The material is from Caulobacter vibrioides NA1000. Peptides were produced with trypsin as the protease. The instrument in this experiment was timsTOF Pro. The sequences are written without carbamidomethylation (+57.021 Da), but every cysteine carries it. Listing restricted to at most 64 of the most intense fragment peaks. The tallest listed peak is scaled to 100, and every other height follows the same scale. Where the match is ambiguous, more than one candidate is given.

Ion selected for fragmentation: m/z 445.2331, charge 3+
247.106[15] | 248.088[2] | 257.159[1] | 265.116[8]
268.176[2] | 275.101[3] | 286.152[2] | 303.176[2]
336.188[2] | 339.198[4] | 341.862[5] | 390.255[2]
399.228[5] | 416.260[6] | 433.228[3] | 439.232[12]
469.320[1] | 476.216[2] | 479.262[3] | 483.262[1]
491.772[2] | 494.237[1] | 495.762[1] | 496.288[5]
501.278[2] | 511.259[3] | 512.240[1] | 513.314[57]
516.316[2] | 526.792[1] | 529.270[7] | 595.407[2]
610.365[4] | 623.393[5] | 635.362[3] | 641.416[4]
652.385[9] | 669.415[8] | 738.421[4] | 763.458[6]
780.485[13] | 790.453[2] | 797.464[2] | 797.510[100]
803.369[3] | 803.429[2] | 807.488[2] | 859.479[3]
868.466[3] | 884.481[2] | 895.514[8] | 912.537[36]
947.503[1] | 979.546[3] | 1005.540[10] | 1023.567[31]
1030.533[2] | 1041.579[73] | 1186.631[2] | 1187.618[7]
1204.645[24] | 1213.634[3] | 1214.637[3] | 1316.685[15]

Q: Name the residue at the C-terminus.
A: Arginine, symbol R.

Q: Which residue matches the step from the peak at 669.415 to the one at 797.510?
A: The two peaks differ by 128.095; this matches lysine (K), residue mass 128.095.

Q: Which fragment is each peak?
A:
303.176 → y(2) +QR
416.260 → y(3) +L
513.314 → y(4) +P
257.159 → y(4) 2+
669.415 → y(5) +R
797.510 → y(6) +K
912.537 → y(7) +D
1041.579 → y(8) +E
1204.645 → y(9) +Y
286.152 → y(2)-NH3
496.288 → y(4)-NH3
652.385 → y(5)-NH3
780.485 → y(6)-NH3
895.514 → y(7)-NH3
1023.567 → y(8)-H2O
1186.631 → y(9)-H2O
1187.618 → y(9)-NH3
275.101 → b(2)-H2O
803.369 → b(6)-H2O
265.116 → a(2)
439.232 → precursor-H2O 3+
529.270 → int(EDKR)

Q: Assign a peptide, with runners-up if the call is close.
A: EYEDKRPLQR
Assignment confidence: very strong
Also possible: -